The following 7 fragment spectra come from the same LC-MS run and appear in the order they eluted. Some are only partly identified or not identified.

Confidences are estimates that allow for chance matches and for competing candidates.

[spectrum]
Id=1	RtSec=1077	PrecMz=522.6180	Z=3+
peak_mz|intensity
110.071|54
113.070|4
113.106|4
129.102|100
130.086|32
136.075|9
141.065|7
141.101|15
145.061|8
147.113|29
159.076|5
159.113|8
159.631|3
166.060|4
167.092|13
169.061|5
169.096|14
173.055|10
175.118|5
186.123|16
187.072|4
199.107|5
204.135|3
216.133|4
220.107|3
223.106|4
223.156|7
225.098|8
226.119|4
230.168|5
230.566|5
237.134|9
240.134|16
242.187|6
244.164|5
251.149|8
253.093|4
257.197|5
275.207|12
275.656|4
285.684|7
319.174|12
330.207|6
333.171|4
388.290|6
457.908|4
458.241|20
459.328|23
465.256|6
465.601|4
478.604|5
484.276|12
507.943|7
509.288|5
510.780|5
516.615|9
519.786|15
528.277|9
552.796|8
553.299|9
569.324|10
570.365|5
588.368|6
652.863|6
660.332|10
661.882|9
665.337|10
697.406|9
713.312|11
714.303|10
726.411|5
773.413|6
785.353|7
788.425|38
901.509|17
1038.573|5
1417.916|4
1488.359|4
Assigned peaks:
147.113  y1
788.425  y7
901.509  y8
1038.573  y9
519.786  y9++
569.324  y10++
661.882  y11++
697.406  y12++
484.276  y13+++
173.055  b2
528.277  b5
665.337  b6
333.171  b6++
129.102  y1-H2O
130.086  y1-NH3
510.780  y9-H2O++
145.061  a2
516.615  precursor-H2O+++
110.071  immonium H
Proposed peptides: {"DGAK(cam)VHLGTRPTEK": "70%", "(cam)-DGAKVHLGTRPTEK": "5%"}

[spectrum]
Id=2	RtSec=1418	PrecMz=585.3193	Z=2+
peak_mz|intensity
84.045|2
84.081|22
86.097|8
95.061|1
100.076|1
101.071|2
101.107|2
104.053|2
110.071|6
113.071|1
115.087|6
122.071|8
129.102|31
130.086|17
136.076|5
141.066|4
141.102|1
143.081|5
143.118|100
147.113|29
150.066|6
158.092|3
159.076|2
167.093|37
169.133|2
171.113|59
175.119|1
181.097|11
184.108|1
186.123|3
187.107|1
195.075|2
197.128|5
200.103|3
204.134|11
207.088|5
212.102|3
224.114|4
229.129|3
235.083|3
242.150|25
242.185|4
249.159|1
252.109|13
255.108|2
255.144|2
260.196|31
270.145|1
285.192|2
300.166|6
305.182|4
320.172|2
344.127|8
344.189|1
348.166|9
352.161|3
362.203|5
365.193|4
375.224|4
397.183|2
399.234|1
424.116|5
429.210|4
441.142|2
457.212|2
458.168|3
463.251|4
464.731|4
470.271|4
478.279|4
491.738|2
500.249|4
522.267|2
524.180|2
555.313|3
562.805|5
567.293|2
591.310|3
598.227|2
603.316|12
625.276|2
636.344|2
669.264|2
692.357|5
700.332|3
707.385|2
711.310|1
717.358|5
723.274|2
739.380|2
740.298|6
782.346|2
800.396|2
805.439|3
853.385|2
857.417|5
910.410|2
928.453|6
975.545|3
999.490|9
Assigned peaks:
147.113  y1
204.134  y2
305.182  y3
362.203  y4
463.251  y5
591.310  y7
692.357  y8
805.439  y9
975.545  y11
252.109  b2
365.193  b3
478.279  b4
636.344  b6
707.385  b7
129.102  y1-H2O
130.086  y1-NH3
186.123  y2-H2O
187.107  y2-NH3
344.189  y4-H2O
167.093  a1
224.114  a2
84.081  immonium K-NH3
86.097  immonium L/I
101.107  immonium K
110.071  immonium H
Proposed peptides: {"(cam)-HGLITGATGTGK": "80%", "H(cam)GLITGATGTGK": "10%"}
Protein match: Uncharacterized protein YjgR (yjgR, P39342); Location: 25-36

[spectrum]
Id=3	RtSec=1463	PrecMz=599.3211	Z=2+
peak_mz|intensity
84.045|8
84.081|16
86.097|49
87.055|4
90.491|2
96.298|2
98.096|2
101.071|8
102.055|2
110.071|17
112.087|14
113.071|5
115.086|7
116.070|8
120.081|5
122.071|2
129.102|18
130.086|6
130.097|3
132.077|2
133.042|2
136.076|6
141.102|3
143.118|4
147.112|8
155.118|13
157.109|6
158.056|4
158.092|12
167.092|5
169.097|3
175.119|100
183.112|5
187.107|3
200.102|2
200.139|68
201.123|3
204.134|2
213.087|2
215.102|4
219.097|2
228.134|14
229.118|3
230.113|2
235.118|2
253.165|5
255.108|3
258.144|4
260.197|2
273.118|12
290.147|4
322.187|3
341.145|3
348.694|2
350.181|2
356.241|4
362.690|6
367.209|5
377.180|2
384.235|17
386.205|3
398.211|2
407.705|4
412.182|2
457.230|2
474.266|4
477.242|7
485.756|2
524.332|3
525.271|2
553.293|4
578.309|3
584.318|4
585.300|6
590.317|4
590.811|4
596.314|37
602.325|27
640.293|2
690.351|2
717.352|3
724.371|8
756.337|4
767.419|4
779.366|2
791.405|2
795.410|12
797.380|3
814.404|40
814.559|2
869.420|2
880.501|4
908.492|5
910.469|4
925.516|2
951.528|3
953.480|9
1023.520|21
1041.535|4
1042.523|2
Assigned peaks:
175.119  y1
290.147  y2
474.266  y4
602.325  y5
717.352  y6
814.404  y7
407.705  y7++
485.756  y8++
228.134  b2
384.235  b3
596.314  b5
724.371  b6
362.690  b6++
795.410  b7
398.211  b7++
908.492  b8
1023.520  b9
157.109  y1-H2O
158.092  y1-NH3
273.118  y2-NH3
386.205  y3-NH3
584.318  y5-H2O
585.300  y5-NH3
797.380  y7-NH3
953.480  y8-NH3
477.242  y8-NH3++
367.209  b3-NH3
578.309  b5-H2O
87.055  a1
200.139  a2
356.241  a3
767.419  a7
880.501  a8
590.317  precursor-H2O++
590.811  precursor-NH3++
200.102  internal QA
201.123  internal LD-CO
213.087  internal PD
229.118  internal LD
341.145  internal PDQ
412.182  internal PDQA
640.293  internal PDQALD
84.045  immonium Q-NH3
86.097  immonium L/I
101.071  immonium Q
112.087  immonium R-NH3
Proposed peptides: {"(cam)-GIRPDQALDR": "70%"}

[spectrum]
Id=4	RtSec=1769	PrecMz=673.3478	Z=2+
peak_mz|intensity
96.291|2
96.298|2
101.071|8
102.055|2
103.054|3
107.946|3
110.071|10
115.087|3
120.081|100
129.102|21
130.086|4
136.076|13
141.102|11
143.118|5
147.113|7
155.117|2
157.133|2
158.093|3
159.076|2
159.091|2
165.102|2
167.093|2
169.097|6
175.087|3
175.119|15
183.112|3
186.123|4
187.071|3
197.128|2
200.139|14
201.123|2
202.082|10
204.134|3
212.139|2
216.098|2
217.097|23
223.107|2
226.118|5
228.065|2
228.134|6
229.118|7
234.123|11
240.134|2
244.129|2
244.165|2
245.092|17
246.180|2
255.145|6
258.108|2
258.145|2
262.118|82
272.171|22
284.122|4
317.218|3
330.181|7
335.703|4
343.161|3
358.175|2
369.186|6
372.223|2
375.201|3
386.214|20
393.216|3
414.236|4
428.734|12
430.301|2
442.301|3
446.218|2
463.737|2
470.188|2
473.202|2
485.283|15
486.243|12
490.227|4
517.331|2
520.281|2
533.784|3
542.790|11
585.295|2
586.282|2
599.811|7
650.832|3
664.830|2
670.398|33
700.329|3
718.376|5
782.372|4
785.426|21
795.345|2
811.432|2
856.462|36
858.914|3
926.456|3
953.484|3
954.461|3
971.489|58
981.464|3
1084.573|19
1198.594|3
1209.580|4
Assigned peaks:
175.119  y1
272.171  y2
386.214  y3
485.283  y4
670.398  y5
335.703  y5++
785.426  y6
393.216  y6++
856.462  y7
428.734  y7++
971.489  y8
486.243  y8++
1084.573  y9
542.790  y9++
599.811  y10++
262.118  b2
375.201  b3
490.227  b4
158.093  y1-NH3
255.145  y2-NH3
369.186  y3-NH3
953.484  y8-H2O
954.461  y8-NH3
533.784  y9-H2O++
245.092  b2-NH3
358.175  b3-NH3
473.202  b4-NH3
234.123  a2
664.830  precursor-NH3++
159.076  internal DA-CO
187.071  internal DA
200.139  internal NI-CO
201.123  internal ID-CO
228.134  internal NI
229.118  internal ID
343.161  internal NID
120.081  immonium F
Proposed peptides: {"FNIDADK(cam)VNPR": "75%"}

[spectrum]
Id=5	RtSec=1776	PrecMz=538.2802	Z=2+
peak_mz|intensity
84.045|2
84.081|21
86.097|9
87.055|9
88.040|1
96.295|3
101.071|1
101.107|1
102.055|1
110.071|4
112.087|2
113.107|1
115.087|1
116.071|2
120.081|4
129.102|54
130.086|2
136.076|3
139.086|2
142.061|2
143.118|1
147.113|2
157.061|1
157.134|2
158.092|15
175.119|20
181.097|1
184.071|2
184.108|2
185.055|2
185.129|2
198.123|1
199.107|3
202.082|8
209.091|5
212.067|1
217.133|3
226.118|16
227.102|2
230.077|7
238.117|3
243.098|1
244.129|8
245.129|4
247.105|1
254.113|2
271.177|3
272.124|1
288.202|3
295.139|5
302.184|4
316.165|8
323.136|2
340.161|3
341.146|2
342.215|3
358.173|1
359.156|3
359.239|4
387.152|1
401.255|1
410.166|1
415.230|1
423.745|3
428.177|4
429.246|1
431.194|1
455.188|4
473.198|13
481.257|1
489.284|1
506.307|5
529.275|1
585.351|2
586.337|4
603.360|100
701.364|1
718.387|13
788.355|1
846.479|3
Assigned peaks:
175.119  y1
288.202  y2
359.239  y3
506.307  y4
603.360  y5
302.184  y5++
718.387  y6
846.479  y7
423.745  y7++
481.257  y8++
230.077  b2
358.173  b3
473.198  b4
788.355  b7
158.092  y1-NH3
271.177  y2-NH3
342.215  y3-NH3
489.284  y4-NH3
586.337  y5-NH3
701.364  y6-NH3
415.230  y7-NH3++
212.067  b2-H2O
340.161  b3-H2O
341.146  b3-NH3
455.188  b4-H2O
87.055  a1
202.082  a2
529.275  precursor-H2O++
157.134  internal AL-CO
185.129  internal AL
217.133  internal PF-CO
244.129  internal DK
245.129  internal PF
316.165  internal PFA
359.156  internal DKD
429.246  internal PFAL
431.194  internal DPFA
84.081  immonium K-NH3
86.097  immonium L/I
88.040  immonium D
101.107  immonium K
112.087  immonium R-NH3
120.081  immonium F
Proposed peptides: {"(cam)-GDKDPFALR": "90%"}
Theoretical neutral mass: 1074.5458 Da; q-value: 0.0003; Protein match: Glycine--tRNA ligase beta subunit (glyS, P67031); Location: 473-481

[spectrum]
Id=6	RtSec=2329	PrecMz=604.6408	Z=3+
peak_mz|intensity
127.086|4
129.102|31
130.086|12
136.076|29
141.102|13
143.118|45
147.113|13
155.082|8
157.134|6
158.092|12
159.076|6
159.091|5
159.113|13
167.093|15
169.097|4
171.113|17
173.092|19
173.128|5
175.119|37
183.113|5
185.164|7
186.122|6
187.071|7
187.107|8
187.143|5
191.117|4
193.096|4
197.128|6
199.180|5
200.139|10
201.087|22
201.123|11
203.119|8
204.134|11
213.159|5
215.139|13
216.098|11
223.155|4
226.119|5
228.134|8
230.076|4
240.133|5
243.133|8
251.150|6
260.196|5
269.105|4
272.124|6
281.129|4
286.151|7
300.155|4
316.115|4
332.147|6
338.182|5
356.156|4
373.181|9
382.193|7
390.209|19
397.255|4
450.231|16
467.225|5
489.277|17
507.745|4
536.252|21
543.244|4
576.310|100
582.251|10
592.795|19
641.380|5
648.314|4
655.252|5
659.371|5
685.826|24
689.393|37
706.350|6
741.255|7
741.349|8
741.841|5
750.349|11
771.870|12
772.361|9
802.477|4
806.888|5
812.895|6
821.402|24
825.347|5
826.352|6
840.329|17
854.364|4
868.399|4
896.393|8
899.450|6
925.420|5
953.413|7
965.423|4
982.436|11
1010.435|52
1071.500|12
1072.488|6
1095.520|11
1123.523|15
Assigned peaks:
175.119  y1
390.209  y3
489.277  y4
576.310  y5
689.393  y6
802.477  y7
706.350  y12++
771.870  y13++
821.402  y14++
171.113  b2
825.347  b7
896.393  b8
1010.435  b9
1123.523  b10
158.092  y1-NH3
286.151  y2-NH3
373.181  y3-NH3
812.895  y14-NH3++
143.118  a2
868.399  a8
982.436  a9
1095.520  a10
Proposed peptides: {"AVVMDH(cam)DANIISVSQR": "55%", "AVVMD(cam)HDANIISVSQR": "5%", "AVVMDHD(cam)ANIISVSQR": "5%"}

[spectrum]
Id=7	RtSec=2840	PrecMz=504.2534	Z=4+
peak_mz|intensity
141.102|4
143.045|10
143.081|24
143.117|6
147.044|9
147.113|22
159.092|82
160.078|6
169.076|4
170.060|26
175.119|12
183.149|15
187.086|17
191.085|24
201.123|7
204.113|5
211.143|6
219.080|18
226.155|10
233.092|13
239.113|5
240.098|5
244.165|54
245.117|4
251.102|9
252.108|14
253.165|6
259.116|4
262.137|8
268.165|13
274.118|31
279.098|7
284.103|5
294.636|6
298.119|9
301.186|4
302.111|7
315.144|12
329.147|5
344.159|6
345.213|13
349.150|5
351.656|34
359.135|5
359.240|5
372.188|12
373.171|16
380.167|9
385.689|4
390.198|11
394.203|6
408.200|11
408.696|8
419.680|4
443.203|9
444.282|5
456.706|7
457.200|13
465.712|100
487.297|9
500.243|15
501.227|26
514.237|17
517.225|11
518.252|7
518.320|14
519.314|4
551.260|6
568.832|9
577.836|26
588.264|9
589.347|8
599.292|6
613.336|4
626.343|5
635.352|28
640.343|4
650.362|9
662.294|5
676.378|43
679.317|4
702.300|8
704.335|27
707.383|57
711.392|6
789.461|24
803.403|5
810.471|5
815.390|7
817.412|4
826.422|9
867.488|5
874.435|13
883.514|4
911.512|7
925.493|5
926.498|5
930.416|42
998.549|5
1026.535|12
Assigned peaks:
147.113  y1
262.137  y2
390.198  y3
518.252  y4
704.335  y5
817.412  y6
874.435  y7
252.108  b2
380.167  b3
517.225  b4
259.116  b4++
588.264  b5
294.636  b5++
702.300  b6
351.656  b6++
815.390  b7
408.200  b7++
930.416  b8
465.712  b8++
514.237  b9++
599.292  b11++
245.117  y2-NH3
372.188  y3-H2O
373.171  y3-NH3
187.086  y3-NH3++
500.243  y4-H2O
501.227  y4-NH3
344.159  y5-NH3++
456.706  b8-H2O++
457.200  b8-NH3++
183.149  internal PL-CO
211.143  internal PL
268.165  internal PLG
315.144  internal WQ
443.203  internal WQQ
159.092  immonium W
Proposed peptides: {"(cam)-GHQHANLDPLGLWQQDK": "55%", "GH(cam)QHANLDPLGLWQQDK": "20%"}

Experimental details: The sample under study is from Escherichia coli. The enzyme used for digestion was trypsin. Acquisition: HCD on Q Exactive.